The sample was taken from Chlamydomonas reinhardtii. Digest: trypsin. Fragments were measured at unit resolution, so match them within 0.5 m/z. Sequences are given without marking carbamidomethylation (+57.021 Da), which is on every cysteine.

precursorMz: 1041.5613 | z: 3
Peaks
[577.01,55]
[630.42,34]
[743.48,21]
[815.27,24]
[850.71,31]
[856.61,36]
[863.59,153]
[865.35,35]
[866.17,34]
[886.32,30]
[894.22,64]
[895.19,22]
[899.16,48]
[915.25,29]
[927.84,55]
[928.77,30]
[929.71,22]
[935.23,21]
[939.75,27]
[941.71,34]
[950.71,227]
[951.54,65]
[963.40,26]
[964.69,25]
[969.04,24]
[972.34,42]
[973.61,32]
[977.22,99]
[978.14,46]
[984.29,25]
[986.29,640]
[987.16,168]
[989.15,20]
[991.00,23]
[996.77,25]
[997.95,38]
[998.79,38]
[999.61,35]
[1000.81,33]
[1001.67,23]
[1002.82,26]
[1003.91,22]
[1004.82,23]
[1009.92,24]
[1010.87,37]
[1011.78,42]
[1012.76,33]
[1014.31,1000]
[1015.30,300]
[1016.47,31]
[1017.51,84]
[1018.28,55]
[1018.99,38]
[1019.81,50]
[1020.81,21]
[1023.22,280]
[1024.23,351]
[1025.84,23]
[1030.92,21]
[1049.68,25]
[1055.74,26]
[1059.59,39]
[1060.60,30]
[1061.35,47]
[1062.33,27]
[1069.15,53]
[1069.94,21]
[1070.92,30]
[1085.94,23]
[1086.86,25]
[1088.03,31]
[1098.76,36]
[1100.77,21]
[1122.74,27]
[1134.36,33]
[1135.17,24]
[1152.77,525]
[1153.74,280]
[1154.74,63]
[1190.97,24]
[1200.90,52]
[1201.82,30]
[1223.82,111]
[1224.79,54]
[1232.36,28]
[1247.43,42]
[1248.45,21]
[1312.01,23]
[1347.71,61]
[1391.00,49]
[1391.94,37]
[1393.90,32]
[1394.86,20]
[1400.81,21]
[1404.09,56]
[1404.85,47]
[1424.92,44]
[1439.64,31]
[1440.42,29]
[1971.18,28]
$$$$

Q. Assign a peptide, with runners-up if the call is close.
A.
1) AAEAPLSQLAGAAHGLAEAGLAPGAALLEALAAR | secure, 99%

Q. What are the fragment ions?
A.
y6 630.42
y7 +L 743.48
y8 +L 856.61
y11 +GAA 1055.74
y12 +P 1152.77
y13 +A 1223.82
y15 +GL 1393.90
y30^2 1391.00
b20^2 894.22
b21^2 +L 950.71
b22 +A 1971.18
b22^2 986.29
b25^2 +PGA 1098.76
b28^2 +ALL 1247.43
b9-H2O 863.59
b22-H2O^2 977.22
y12 M+1 1153.74
y13 M+1 1224.79
y15 M+1 1394.86

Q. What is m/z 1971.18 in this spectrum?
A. The peak at m/z 1971.18 comes from b22, that is, the first 22 residues (AAEAPLSQLAGAAHGLAEAGLA), charge 1+.

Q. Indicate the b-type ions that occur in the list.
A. b20, b21, b22, b25 and b28.